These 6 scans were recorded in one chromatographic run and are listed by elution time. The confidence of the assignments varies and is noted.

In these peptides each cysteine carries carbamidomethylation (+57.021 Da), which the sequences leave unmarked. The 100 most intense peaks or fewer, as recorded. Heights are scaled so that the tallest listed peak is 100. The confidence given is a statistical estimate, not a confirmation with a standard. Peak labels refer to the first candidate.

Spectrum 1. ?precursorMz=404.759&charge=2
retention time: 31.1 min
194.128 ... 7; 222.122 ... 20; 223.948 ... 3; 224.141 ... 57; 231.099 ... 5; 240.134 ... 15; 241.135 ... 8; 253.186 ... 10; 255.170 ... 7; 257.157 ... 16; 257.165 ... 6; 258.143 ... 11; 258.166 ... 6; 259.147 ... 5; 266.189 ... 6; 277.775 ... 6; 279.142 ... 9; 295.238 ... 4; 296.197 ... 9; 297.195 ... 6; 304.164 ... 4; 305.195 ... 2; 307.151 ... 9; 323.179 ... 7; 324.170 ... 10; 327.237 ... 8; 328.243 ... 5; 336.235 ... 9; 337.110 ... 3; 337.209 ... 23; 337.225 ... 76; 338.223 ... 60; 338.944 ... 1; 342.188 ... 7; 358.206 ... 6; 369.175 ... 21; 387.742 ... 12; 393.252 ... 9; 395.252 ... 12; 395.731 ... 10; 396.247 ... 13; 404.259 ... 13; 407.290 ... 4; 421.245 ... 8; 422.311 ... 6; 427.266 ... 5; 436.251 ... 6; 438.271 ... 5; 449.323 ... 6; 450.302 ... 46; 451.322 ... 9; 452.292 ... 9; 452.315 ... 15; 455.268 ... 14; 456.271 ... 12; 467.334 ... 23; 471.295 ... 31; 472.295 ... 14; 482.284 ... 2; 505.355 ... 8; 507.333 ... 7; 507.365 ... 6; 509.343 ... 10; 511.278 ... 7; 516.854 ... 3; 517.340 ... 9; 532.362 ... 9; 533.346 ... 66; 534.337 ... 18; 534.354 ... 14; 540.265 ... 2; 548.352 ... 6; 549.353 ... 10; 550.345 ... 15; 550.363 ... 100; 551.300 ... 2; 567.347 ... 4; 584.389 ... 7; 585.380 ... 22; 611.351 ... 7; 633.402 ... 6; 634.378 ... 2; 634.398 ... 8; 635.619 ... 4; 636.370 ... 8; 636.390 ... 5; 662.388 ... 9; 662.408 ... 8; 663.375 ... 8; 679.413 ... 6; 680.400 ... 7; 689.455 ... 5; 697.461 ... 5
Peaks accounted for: no assignments
Hits: unidentified

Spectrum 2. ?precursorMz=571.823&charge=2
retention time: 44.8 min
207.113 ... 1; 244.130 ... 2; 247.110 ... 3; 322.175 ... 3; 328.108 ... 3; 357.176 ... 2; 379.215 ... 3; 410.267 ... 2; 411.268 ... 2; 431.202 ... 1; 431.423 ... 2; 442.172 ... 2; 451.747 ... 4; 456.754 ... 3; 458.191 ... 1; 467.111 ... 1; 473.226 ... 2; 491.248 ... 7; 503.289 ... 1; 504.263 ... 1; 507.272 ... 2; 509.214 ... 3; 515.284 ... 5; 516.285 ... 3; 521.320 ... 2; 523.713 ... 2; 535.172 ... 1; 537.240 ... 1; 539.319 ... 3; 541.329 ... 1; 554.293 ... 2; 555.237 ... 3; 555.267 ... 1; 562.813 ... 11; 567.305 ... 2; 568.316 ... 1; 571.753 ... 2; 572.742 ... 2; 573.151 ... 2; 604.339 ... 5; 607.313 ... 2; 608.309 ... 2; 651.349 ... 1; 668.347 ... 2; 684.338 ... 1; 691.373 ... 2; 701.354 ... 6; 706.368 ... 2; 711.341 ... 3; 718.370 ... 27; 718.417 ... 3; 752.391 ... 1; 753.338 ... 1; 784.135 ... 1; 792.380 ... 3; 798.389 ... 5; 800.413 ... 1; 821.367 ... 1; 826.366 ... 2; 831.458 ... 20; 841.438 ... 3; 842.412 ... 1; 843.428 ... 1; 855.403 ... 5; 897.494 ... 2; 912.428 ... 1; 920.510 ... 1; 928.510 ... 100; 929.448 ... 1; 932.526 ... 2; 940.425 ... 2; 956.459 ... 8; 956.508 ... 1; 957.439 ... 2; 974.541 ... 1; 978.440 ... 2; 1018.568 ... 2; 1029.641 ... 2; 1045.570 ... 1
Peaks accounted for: no assignments
Hits: no reliable match

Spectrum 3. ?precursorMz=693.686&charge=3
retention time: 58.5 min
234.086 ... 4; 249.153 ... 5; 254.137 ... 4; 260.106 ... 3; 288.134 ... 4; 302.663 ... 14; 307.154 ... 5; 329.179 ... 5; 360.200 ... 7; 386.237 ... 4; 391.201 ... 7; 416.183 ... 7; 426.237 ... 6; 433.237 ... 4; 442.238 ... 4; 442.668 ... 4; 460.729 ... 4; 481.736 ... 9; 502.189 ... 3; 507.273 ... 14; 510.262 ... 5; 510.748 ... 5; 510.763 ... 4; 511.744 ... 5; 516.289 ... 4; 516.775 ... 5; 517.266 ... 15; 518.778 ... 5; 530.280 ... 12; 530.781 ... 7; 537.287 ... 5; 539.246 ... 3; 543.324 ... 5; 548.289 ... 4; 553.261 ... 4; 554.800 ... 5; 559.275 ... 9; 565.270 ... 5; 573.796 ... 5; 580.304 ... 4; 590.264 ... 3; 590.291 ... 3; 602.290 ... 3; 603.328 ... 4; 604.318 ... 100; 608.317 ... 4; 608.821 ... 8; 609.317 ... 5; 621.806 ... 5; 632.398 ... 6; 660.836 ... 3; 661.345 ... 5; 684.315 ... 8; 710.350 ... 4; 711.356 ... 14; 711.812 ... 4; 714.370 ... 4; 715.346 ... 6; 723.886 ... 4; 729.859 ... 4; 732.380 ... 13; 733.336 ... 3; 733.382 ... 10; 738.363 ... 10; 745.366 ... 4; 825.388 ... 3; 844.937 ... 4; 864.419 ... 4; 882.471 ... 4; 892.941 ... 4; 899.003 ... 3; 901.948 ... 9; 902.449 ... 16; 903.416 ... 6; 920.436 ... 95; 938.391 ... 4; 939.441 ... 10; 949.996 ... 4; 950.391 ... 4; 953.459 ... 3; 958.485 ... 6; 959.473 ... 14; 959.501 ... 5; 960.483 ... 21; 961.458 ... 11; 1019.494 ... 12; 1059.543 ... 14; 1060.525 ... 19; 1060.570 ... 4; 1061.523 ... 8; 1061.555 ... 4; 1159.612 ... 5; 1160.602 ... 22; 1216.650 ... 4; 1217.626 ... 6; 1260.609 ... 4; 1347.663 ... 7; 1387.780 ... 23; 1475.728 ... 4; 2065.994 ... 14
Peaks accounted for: no assignments
Hits: not identified

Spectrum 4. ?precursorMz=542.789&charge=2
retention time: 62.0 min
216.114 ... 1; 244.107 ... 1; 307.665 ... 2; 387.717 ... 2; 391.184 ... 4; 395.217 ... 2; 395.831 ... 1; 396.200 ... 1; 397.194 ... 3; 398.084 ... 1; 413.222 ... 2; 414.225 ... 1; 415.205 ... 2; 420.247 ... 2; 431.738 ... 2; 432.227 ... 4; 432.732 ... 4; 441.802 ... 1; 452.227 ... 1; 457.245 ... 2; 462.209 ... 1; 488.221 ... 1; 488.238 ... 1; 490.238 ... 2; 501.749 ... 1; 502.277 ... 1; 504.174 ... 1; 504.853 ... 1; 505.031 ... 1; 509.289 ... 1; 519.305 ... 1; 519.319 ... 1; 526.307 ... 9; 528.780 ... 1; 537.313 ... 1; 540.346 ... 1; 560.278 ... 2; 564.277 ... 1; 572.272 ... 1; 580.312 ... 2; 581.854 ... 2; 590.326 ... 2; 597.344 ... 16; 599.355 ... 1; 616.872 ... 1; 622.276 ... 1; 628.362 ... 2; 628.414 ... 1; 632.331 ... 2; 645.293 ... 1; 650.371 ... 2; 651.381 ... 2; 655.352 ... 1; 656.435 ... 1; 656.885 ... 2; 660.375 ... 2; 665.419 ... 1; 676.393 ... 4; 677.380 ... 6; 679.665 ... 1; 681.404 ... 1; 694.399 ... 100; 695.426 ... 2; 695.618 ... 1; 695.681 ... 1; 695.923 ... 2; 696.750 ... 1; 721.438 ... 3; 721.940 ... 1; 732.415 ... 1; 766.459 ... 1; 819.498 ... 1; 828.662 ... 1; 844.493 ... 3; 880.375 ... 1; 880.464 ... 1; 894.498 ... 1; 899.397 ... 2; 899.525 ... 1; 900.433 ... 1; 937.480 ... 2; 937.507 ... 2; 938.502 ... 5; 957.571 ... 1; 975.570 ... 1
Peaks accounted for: no assignments
Hits: unidentified

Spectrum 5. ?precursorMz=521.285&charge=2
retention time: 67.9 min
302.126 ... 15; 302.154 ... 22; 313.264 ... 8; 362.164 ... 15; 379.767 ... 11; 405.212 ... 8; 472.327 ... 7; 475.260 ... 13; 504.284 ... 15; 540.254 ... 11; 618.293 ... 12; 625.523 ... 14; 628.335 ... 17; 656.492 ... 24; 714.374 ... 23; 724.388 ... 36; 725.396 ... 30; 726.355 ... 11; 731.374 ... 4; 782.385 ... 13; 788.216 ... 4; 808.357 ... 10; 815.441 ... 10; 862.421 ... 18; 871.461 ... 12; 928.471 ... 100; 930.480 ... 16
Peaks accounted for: no assignments
Hits: not identified

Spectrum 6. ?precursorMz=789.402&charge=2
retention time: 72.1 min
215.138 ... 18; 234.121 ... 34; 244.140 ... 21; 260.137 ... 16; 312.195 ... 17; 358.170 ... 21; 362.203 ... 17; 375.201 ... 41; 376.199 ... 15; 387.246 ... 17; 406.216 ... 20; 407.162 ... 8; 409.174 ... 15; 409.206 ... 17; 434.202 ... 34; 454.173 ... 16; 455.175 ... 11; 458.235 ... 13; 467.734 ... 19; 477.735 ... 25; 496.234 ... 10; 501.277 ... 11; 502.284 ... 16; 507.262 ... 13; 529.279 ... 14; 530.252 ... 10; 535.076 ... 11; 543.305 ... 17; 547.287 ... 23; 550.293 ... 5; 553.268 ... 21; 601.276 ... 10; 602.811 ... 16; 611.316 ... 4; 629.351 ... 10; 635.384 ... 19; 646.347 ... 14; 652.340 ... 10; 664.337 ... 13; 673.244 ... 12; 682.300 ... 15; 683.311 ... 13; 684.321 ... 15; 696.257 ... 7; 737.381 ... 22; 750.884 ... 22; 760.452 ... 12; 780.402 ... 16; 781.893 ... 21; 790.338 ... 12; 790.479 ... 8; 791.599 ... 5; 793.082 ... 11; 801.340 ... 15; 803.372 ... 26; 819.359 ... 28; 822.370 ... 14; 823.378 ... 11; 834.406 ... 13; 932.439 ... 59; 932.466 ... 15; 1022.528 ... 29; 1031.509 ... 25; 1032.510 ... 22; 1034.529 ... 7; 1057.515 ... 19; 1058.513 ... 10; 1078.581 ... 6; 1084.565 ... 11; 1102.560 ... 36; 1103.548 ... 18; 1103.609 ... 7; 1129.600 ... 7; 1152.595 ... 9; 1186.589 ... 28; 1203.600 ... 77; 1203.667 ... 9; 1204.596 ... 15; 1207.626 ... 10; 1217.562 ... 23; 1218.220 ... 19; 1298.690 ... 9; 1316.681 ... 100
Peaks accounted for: no assignments
Hits: no peptide assigned

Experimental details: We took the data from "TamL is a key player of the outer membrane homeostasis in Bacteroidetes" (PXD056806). The sample was prepared from Flavobacterium johnsoniae. Recorded for this sample: medium: CYE medium. Proteins were digested with trypsin. MS instrument: timsTOF Pro.